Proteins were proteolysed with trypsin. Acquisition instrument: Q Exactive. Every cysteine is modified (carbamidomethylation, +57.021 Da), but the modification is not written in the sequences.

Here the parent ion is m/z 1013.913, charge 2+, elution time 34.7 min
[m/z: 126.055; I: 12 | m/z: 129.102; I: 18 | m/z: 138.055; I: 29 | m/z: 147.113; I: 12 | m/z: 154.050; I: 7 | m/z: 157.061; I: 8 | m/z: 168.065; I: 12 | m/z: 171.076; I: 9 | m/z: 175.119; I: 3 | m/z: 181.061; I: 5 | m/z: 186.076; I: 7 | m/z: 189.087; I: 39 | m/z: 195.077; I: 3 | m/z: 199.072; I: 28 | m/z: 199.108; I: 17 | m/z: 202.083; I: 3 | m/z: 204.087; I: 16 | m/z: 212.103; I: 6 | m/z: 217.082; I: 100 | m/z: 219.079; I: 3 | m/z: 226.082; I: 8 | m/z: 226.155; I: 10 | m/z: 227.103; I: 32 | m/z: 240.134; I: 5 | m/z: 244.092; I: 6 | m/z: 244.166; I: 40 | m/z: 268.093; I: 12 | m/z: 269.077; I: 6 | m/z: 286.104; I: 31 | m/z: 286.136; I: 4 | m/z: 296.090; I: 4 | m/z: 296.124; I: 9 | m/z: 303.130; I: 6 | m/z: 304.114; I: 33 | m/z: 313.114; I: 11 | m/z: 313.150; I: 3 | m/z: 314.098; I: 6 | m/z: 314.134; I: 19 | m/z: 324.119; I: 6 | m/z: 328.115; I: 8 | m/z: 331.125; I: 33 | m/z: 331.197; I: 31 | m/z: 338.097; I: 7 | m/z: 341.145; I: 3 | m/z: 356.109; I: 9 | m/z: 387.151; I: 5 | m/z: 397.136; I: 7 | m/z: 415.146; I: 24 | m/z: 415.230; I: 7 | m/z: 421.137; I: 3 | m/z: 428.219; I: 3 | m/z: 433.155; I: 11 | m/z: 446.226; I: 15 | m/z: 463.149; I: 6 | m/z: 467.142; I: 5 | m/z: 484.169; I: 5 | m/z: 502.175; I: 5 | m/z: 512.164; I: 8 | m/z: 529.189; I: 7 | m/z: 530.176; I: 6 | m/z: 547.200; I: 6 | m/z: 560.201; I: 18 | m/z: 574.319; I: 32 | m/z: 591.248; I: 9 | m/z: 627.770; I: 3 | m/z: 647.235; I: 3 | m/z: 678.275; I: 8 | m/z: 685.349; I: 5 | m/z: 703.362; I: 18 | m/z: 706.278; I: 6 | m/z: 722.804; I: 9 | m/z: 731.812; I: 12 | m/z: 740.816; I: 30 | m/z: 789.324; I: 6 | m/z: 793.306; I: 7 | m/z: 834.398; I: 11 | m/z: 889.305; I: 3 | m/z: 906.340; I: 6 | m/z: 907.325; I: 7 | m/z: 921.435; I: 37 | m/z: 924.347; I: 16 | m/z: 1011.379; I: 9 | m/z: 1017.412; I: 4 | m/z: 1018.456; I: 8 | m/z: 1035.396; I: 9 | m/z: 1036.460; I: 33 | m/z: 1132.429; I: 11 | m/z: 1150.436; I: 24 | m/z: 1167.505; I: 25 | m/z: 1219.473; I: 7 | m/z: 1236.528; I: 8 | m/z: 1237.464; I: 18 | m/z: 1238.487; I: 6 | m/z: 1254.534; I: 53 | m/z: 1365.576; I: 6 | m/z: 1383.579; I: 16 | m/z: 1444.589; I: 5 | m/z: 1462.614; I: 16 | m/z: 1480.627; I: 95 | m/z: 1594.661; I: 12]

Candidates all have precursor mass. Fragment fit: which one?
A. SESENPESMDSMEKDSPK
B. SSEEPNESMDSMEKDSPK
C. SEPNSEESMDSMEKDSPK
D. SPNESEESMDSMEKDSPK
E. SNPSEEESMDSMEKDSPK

Best fit: A

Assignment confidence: confident, 99%
Annotated peaks:
- 129.102: y1-H2O
- 147.113: y1
- 189.087: a2
- 199.072: b2-H2O
- 199.108: internal-PE-CO
- 212.103: internal-NP
- 217.082: b2
- 219.079: internal-SM
- 226.082: internal-EN-H2O
- 226.155: y2-H2O
- 227.103: internal-PE
- 244.092: internal-EN
- 244.166: y2
- 286.104: b3-H2O
- 296.124: internal-PES-H2O
- 304.114: b3
- 313.114: internal-SEN-H2O
- 314.134: internal-PES
- 331.125: internal-SEN
- 331.197: y3
- 341.145: internal-ENP
- 415.146: b4-H2O
- 421.137: internal-SMDS
- 428.219: y4-H2O
- 433.155: b4
- 446.226: y4
- 463.149: internal-ESMD
- 529.189: b5-H2O
- 530.176: b5-NH3
- 547.200: b5
- 560.201: internal-PESMD
- 574.319: y5
- 627.770: y11 2+
- 647.235: internal-PESMDS
- 685.349: y6-H2O
- 703.362: y6
- 731.812: y13-H2O 2+
- 740.816: y13 2+
- 789.324: y14-NH3 2+
- 834.398: y7
- 921.435: y8
- 1018.456: y9-H2O
- 1036.460: y9
- 1167.505: y10
- 1236.528: y11-H2O
- 1254.534: y11
- 1365.576: y12-H2O
- 1383.579: y12
- 1462.614: y13-H2O
- 1480.627: y13
- 1594.661: y14